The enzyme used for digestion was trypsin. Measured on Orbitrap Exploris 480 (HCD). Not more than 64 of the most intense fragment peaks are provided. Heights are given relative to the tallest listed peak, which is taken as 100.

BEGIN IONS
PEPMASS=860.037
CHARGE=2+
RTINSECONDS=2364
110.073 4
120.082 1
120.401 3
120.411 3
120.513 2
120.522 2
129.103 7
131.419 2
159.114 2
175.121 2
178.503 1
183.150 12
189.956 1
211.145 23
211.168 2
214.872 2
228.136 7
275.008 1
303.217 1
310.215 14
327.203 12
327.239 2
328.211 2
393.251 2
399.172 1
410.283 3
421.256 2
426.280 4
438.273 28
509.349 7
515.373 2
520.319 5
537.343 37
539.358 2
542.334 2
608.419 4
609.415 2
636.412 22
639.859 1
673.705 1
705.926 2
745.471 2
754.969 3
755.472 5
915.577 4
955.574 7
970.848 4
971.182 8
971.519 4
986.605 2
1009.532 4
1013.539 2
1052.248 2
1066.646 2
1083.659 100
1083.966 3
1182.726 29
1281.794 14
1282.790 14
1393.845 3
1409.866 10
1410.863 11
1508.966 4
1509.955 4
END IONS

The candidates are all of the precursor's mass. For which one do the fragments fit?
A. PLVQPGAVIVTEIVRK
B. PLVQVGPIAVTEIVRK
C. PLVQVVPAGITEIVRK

Option C, PLVQVVPAGITEIVRK. b and y ions that find a matching peak: 9 for A, 12 for B and 16 for C.

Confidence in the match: 99%
Peaks accounted for:
y1-H2O	129.103
a2	183.150
b2	211.145
int VQ	228.136
y2	303.217
b3	310.215
int VQV	327.203
b4	438.273
a5	509.349
y4	515.373
b5-NH3	520.319
b5	537.343
y10++	542.334
a6	608.419
b6	636.412
y6	745.471
y14++	754.969
y14++ isotope	755.472
y8	915.577
y9	986.605
y10	1083.659
y11	1182.726
y12	1281.794
y12 isotope	1282.790
y13	1409.866
y13 isotope	1410.863